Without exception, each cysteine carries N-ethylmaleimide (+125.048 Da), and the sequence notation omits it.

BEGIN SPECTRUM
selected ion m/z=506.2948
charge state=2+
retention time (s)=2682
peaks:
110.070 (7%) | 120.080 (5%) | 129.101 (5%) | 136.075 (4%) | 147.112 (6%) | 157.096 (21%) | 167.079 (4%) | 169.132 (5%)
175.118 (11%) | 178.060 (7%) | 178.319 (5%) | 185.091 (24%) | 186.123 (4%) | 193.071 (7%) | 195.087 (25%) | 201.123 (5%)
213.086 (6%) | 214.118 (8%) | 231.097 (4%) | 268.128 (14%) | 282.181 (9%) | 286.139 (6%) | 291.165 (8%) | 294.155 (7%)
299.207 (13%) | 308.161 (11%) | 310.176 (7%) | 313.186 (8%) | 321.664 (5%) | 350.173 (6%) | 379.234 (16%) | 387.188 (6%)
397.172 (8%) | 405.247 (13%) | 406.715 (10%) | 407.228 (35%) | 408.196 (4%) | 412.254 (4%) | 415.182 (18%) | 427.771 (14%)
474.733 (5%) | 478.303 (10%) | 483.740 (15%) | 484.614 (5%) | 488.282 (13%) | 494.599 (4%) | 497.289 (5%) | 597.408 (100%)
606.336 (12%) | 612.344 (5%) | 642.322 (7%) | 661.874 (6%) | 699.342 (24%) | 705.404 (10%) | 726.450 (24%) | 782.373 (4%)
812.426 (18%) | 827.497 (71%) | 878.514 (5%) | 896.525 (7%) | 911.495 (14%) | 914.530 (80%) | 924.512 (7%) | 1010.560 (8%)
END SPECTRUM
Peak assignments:
y1+ +R: 175.12
y5+: 597.41
y5++: 299.21
y6+ +E: 726.45
y7+ +T: 827.50
y8+ +S: 914.53
b2+ +PS: 185.09
b3+ +T: 286.14
b4+ +E: 415.18
y7-H2O++: 405.25
y8-H2O+: 896.53
b2-H2O+: 167.08
b3-H2O+: 268.13
b4-H2O+: 397.17
a2+: 157.10
a4+: 387.19
precursor-H2O++: 497.29
internal TE-H2O: 213.09
internal TE: 231.10
Hits: {"PSTEPLLVR": "99%"}
Modifications: none
Chemical formula: C45H78N12O14
Monoisotopic mass: 1010.5760 Da
Precursor mass error: -1.0 ppm
Bond coverage: 5 of 8
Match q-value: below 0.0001
Order not shown by the fragments: P5-V8

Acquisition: The study's record names Yarrowia lipolytica and Rhodotorula toruloides. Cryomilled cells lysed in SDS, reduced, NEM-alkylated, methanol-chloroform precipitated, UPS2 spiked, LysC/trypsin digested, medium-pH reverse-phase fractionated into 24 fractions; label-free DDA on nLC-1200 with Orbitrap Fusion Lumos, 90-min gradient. Sample conditions: strain: IFO0880; material: cells; method: label-free data-dependent acquisition, Orbitrap Fusion Lumos. Digestion: trypsin. Fragmented by HCD.